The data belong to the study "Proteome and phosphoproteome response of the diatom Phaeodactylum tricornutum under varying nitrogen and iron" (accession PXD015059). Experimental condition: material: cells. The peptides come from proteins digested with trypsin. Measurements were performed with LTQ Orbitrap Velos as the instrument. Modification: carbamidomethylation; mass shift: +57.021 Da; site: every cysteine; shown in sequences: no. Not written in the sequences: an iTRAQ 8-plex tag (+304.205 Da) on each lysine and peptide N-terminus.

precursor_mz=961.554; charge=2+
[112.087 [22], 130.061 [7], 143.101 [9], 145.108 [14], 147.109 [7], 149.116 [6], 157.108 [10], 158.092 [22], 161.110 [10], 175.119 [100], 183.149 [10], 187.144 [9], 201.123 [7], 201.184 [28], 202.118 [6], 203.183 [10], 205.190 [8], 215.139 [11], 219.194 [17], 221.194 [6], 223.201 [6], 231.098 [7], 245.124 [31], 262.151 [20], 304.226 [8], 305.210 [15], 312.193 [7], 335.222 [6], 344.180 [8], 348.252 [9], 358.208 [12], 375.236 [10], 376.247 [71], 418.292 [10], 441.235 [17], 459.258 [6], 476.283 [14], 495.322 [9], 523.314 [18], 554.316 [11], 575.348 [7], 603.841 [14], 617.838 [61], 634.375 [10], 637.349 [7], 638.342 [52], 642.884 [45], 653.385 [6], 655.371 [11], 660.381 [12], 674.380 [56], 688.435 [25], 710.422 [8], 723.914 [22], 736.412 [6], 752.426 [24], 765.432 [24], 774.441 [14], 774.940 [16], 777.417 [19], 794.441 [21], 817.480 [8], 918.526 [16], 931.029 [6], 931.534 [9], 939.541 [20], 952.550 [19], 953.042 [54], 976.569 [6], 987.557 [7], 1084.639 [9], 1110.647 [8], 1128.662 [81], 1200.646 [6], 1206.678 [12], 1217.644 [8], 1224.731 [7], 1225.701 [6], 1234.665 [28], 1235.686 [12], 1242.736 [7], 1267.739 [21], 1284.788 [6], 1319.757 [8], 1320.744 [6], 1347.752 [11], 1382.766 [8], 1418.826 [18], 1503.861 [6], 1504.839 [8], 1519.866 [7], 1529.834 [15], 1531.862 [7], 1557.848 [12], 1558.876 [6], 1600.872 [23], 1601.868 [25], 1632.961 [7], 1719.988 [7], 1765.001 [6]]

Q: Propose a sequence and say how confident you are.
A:
1. AFDRPITELVTLSR [firm]

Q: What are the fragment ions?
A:
112.087 R-NH3 immonium
157.108 y1-H2O
158.092 y1-NH3
175.119 y1
187.144 int IT-CO
201.123 int VT
215.139 int IT
231.098 int TE
245.124 y2-NH3
262.151 y2
305.210 tag ion
312.193 int PIT
344.180 int ITE
348.252 a1
358.208 y3-NH3
375.236 y3
376.247 b1
441.235 int PITE
459.258 y4-NH3
476.283 y4
495.322 a2
523.314 b2
554.316 int PITEL
575.348 y5
617.838 b8²⁺
634.375 y11-NH3²⁺
638.342 b3
642.884 y11²⁺
653.385 int PITELV
674.380 b9²⁺
688.435 y6
723.914 b10²⁺
765.432 b11-H2O²⁺
774.441 b11²⁺
774.940 b11²⁺ isotope
777.417 b4-NH3
794.441 b4
817.480 y7
918.526 y8
952.550 precursor-H2O²⁺
953.042 precursor-NH3²⁺
987.557 b6-NH3
1110.647 y10-H2O
1128.662 y10
1206.678 a8
1217.644 b8-NH3
1234.665 b8
1267.739 y11-NH3
1319.757 a9
1347.752 b9
1382.766 y12-NH3
1529.834 b11-H2O

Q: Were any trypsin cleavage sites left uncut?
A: No missed cleavages.

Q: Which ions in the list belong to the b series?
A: b1, b2, b3, b4, b8, b9, b10 and b11.

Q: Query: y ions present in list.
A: y1, y2, y3, y4, y5, y6, y7, y8, y10 and y11.

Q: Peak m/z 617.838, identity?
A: The ion b8²⁺ accounts for m/z 617.838: the first 8 residues (AFDRPITE), charge 2+.